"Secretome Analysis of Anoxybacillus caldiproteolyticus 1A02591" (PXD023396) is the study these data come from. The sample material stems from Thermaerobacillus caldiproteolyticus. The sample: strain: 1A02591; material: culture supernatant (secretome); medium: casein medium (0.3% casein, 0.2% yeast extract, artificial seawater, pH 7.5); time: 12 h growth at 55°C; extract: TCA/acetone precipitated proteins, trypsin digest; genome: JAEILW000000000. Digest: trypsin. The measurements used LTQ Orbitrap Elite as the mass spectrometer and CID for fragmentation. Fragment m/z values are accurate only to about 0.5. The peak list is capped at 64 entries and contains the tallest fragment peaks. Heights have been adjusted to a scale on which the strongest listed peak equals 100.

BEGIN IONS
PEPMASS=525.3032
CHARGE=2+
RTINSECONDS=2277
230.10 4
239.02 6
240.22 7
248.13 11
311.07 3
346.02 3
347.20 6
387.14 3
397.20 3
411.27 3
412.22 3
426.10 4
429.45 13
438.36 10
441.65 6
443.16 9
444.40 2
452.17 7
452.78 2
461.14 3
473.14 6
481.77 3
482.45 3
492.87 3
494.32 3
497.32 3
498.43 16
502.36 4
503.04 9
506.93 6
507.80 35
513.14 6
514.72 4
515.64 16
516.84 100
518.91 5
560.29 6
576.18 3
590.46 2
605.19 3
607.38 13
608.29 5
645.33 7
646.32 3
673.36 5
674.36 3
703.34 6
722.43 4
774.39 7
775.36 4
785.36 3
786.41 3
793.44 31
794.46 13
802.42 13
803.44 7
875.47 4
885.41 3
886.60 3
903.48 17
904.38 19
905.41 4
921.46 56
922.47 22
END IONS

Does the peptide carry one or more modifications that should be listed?
No, nothing to report.

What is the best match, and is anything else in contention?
{"KQADFIVTK": 0.99}

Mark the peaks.
248.13 is y2, 347.20 is y3, 607.38 is y5, 722.43 is y6, 793.44 is y7, 921.46 is y8, 443.16 is b4, 703.34 is b6, 802.42 is b7, 903.48 is b8, 230.10 is y2-H2O, 904.38 is y8-NH3, 311.07 is b3-NH3, 426.10 is b4-NH3, 785.36 is b7-NH3, 885.41 is b8-H2O, 774.39 is a7, 875.47 is a8, 608.29 is y5 isotope, 794.46 is y7 isotope, 803.44 is b7 isotope, 905.41 is y8-NH3 isotope, 922.47 is y8 isotope

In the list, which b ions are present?
b4, b6, b7 and b8.